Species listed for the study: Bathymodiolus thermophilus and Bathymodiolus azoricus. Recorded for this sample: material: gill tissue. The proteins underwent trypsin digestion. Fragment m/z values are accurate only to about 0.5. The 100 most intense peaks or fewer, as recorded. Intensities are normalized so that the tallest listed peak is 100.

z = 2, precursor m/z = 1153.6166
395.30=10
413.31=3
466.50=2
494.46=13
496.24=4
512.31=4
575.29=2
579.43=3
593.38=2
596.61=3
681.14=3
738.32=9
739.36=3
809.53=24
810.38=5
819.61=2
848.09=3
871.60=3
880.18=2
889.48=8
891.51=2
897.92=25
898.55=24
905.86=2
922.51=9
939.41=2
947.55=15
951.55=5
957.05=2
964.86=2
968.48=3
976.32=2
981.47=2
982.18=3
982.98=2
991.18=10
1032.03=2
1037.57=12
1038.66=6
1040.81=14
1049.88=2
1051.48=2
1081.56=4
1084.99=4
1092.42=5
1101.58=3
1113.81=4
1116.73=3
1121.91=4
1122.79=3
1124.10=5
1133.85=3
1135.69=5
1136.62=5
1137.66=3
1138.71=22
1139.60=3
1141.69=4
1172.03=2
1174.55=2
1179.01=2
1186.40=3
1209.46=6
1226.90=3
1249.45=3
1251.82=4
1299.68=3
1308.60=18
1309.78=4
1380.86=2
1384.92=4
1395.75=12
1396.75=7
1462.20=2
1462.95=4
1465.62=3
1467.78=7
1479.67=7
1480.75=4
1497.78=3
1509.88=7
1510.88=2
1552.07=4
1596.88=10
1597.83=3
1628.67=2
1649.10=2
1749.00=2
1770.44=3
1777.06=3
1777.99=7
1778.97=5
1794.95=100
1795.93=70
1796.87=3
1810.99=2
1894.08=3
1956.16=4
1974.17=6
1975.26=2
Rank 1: LIVSVPTSNSGITDIAGNAYSVK
Confidence: firm, 99%
PTMs: none
Error: +0.9 ppm
Matched intensity: 67%
Cleavages seen: 15 of 22
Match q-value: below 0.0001
Order not fixed by the main ion series: P6-T7, G11-I12, G17-A19, S21-K23
Assignments:
1794.95  y18
1795.93  y18 M+1
897.92  y18++
809.53  y8
1138.71  y11
1308.60  y13
947.55  y19++
1040.81  y21++
494.46  b5-H2O
1395.75  y14
1037.57  y10
395.30  b4-H2O
1596.88  y16
991.18  y20++
922.51  y9
738.32  y7
1777.99  y18-NH3
1396.75  y14 M+1
1509.88  y15
1974.17  b20
810.38  y8 M+1
1778.97  y18-NH3 M+1
1956.16  b20-H2O
512.31  b5
1309.78  y13 M+1
496.24  y4
1384.92  b14
739.36  y7 M+1
1597.83  y16 M+1
1894.08  y19
1777.06  y18-H2O
413.31  b4
1497.78  b15
1139.60  y11 M+1
1510.88  y15 M+1
981.47  b10-NH3
1975.26  b20 M+1
1810.99  b19